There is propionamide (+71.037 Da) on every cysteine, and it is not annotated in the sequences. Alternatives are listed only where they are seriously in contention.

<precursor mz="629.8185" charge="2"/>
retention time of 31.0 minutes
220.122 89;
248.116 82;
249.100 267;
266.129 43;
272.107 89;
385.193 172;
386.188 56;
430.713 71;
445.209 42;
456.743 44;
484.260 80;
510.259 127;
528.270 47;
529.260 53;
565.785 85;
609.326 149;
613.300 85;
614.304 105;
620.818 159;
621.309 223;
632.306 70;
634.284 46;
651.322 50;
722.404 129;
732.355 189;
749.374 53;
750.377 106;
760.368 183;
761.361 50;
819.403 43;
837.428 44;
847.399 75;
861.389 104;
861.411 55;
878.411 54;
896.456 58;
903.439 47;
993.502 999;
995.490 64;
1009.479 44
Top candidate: QHPCLVEFSK [near certain, 99%]
Molecular formula: C56H87N15O16S | Monoisotopic mass: 1257.6176 Da | Precursor error: +3.9 ppm | Bonds covered: 7 of 9 | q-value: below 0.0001 | Neutral mass: 1257.622 Da
Ion assignments: y4+ (510.259), y5+ (609.326), y6+ (722.404), y7+ (896.456), y8+ (993.502), y9++ (565.785), b2+ (266.129), b6+ (749.374), b7+ (878.411), b2-H2O+ (248.116), b2-NH3+ (249.100), b5-H2O+ (632.306), b6-NH3+ (732.355), b7-NH3+ (861.389), b7-H2O++ (430.713), precursor-H2O++ (620.818), precursor-NH3++ (621.309), int PC (272.107), int PCLV (484.260), int PCLVE (613.300), int PCLVEF (760.368)

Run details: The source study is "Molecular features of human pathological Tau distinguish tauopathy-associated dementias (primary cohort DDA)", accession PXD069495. Source species: Homo sapiens. Sample details: material: cerebral cortex; clinical group: chronic traumatic encephalopathy; extract: sarkosyl-insoluble fraction. Digestion of the proteins employed trypsin. Mass spectrometer used: timsTOF Pro.